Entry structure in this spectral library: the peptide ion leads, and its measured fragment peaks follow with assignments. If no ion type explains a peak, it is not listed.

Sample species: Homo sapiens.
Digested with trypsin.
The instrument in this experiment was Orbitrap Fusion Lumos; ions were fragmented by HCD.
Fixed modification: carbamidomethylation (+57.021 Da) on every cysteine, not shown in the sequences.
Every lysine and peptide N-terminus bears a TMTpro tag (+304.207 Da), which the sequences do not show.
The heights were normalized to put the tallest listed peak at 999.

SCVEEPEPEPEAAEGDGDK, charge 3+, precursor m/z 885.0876
#1 199.107 ... 230 internal EP-CO
#2 227.102 ... 631 internal EP
#3 298.139 ... 303 internal PEA
#4 369.176 ... 130 internal PEAA
#5 392.246 ... 61 b_1
#6 451.320 ... 326 y_1
#7 453.197 ... 159 internal EPEP
#8 498.218 ... 91 internal PEAAE
#9 552.277 ... 121 b_2
#10 566.346 ... 85 y_2
#11 623.367 ... 346 y_3
#12 637.812 ... 62 y_10-H2O^2+
#13 646.817 ... 327 y_10^2+
#14 651.345 ... 216 b_3
#15 738.394 ... 140 y_4
#16 759.863 ... 80 y_12^2+
#17 780.387 ... 353 b_4
#18 795.415 ... 509 y_5
#19 881.434 ... 131 a_5
#20 906.447 ... 74 y_6-H2O
#21 909.428 ... 999 b_5
#22 924.457 ... 286 y_6
#23 995.494 ... 282 y_7
#24 1066.531 ... 167 y_8
#25 1107.528 ... 118 a_7
#26 1117.511 ... 70 b_7-H2O
#27 1135.522 ... 771 b_7
#28 1292.625 ... 259 y_10
#29 1361.617 ... 278 b_9
Probability: 99%

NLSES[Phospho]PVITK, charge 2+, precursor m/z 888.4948
#1 305.213 ... 71 intact tag
#2 419.256 ... 140 b_1
#3 451.319 ... 142 y_1
#4 504.346 ... 29 a_2
#5 532.341 ... 72 b_2
#6 552.367 ... 228 y_2
#7 619.372 ... 70 b_3
#8 665.450 ... 134 y_3
#9 748.415 ... 82 b_4
#10 817.436 ... 340 b_5-H3PO4
#11 839.503 ... 999 prec-H3PO4^2+
#12 861.571 ... 337 y_5
#13 879.487 ... 64 prec-H2O^2+
#14 930.592 ... 64 y_6-H3PO4
#15 1013.557 ... 71 b_7-H3PO4
#16 1059.634 ... 38 y_7-H3PO4
#17 1111.533 ... 36 b_7
#18 1126.641 ... 88 b_8-H3PO4
#19 1146.668 ... 29 y_8-H3PO4
#20 1224.617 ... 37 b_8
#21 1227.688 ... 40 b_9-H3PO4
#22 1259.752 ... 44 y_9-H3PO4
Probability: 99%

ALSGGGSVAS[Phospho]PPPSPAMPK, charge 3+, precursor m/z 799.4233
#1 169.097 ... 109 internal PA
#2 264.134 ... 86 internal PPS-H2O
#3 282.144 ... 72 internal PPS
#4 376.251 ... 106 b_1
#5 379.197 ... 67 internal PPPS
#6 424.255 ... 63 y_5^2+
#7 450.234 ... 59 internal PPSPA
#8 451.319 ... 144 y_1
#9 489.335 ... 124 b_2
#10 548.372 ... 999 y_2
#11 564.823 ... 531 y_8^2+
#12 576.367 ... 77 b_3
#13 581.274 ... 62 internal PPSPAM
#14 613.349 ... 298 y_9^2+
#15 679.412 ... 175 y_3
#16 747.430 ... 102 b_6
#17 750.448 ... 47 y_4
#18 806.467 ... 44 a_7
#19 816.452 ... 166 b_7-H2O
#20 834.462 ... 383 b_7
#21 847.501 ... 437 y_5
#22 905.535 ... 86 a_8
#23 915.520 ... 153 b_8-H2O
#24 933.530 ... 477 b_8
#25 1004.567 ... 90 b_9
#26 1031.585 ... 275 y_7
#27 1073.588 ... 575 b_10-H3PO4
#28 1128.637 ... 462 y_8
#29 1170.640 ... 127 b_11-H3PO4
Probability: 99%

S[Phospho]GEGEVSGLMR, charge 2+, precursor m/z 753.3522
#1 175.119 ... 32 y_1
#2 289.132 ... 12 y_2-NH3
#3 305.214 ... 13 intact tag
#4 560.300 ... 12 b_3-H3PO4
#5 563.296 ... 13 y_5
#6 662.365 ... 33 y_6
#7 704.363 ... 999 prec-H3PO4^2+
#8 744.347 ... 16 prec-H2O^2+
#9 746.362 ... 21 b_5-H3PO4
#10 848.427 ... 42 y_8
#11 989.483 ... 22 b_8-H3PO4
#12 1034.490 ... 59 y_10
#13 1102.567 ... 20 b_9-H3PO4
Probability: 99%